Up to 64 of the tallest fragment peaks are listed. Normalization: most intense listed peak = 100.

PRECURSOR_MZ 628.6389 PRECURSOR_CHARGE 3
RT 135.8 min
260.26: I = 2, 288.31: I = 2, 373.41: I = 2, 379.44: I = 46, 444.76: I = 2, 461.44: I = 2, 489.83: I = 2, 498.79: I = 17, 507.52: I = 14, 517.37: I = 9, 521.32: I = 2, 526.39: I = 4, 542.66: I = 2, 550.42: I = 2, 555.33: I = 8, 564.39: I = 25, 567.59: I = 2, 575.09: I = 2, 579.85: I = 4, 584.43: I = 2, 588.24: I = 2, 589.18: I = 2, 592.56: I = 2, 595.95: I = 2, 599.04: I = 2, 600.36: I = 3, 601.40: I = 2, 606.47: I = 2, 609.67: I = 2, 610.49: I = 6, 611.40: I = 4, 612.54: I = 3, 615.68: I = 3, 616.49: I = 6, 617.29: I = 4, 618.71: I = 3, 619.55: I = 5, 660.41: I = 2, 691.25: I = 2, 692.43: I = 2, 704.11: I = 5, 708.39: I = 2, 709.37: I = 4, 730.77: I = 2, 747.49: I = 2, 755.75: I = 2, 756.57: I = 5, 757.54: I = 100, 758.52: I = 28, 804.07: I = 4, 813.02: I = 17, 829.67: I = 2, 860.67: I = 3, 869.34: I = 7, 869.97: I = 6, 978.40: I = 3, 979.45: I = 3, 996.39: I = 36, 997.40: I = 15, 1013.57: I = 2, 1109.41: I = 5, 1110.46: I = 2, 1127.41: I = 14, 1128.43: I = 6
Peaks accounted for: y3+ +LLK (373.41), y5+ +C[Propionamide]I (660.41), y6+ +P (757.54), y6++ (379.44), y10++ (588.24), b6+ (709.37), b9+ +DDG (996.39), b9++ (498.79), b10+ +M (1127.41), b10++ (564.39), b13++ +PC[Propionamide]I (756.57), b14++ +L (813.02), b9-H2O+ (978.40), b10-H2O+ (1109.41), b10-H2O++ (555.33), y6+ iso1 (758.52), b9+ iso1 (997.40), b10+ iso1 (1128.43)
Matches:
  QQTFGFDDGMPC[Propionamide]ILLK | 0.40

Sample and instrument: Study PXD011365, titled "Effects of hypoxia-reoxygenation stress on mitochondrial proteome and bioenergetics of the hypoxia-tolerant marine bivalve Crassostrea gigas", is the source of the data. Species of origin: Magallana gigas. Protease: trypsin. Fragmented by CID. Fragment m/z values are accurate only to about 0.5.